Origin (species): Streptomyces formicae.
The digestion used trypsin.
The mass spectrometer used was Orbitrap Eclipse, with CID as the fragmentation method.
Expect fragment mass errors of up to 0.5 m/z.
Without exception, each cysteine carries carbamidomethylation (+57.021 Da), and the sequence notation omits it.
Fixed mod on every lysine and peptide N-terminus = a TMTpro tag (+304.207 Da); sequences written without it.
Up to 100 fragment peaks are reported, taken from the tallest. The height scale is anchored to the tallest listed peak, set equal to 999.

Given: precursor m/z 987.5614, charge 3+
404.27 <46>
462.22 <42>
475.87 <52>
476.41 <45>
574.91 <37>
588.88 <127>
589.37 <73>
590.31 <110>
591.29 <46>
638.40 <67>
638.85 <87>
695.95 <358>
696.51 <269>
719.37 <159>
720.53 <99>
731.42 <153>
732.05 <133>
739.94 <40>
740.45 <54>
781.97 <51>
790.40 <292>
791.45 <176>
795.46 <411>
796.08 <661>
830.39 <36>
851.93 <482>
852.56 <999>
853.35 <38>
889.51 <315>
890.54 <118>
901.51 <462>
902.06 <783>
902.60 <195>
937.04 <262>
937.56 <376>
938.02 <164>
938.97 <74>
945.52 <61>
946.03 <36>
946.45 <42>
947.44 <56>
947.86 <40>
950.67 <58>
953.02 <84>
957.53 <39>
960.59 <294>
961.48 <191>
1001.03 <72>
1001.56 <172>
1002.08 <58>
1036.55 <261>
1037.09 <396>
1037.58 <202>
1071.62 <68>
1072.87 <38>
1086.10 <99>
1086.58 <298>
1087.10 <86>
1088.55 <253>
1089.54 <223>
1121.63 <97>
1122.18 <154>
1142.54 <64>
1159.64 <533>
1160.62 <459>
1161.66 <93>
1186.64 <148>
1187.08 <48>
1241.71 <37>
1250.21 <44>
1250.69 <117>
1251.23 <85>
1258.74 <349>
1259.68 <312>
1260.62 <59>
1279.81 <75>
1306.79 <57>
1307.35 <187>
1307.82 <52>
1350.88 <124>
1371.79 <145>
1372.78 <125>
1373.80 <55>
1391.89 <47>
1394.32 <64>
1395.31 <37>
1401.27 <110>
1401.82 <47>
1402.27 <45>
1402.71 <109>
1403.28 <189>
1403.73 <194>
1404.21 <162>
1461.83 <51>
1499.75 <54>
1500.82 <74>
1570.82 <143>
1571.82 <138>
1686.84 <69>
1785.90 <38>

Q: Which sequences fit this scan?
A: VKNPEVDAQLVAQAVAEQLSSR (confident)

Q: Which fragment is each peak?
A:
- 462.22: y_4
- 590.31: y_5
- 719.37: y_6
- 790.40: y_7
- 889.51: y_8
- 960.59: y_9
- 1088.55: y_10
- 1159.64: y_11
- 1258.74: y_12
- 1371.79: y_13
- 1499.75: y_14
- 1570.82: y_15
- 957.53: y_18 2+
- 404.27: b_1
- 950.67: b_3
- 475.87: b_3 2+
- 588.88: b_5 2+
- 638.40: b_6 2+
- 695.95: b_7 2+
- 1461.83: b_8
- 731.42: b_8 2+
- 795.46: b_9 2+
- 851.93: b_10 2+
- 901.51: b_11 2+
- 937.04: b_12 2+
- 1001.56: b_13 2+
- 1037.09: b_14 2+
- 1086.58: b_15 2+
- 1121.63: b_16 2+
- 1186.64: b_17 2+
- 1250.69: b_18 2+
- 1306.79: b_19 2+
- 1071.62: y_10-NH3
- 591.29: y_5 M+1
- 791.45: y_7 M+1
- 890.54: y_8 M+1
- 961.48: y_9 M+1
- 1160.62: y_11 M+1
- 1259.68: y_12 M+1
- 1372.78: y_13 M+1
- 1571.82: y_15 M+1

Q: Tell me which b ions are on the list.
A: b1, b3, b5, b6, b7, b8, b9, b10, b11, b12, b13, b14, b15, b16, b17, b18 and b19.

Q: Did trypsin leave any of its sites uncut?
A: Uncut after K2; total 1.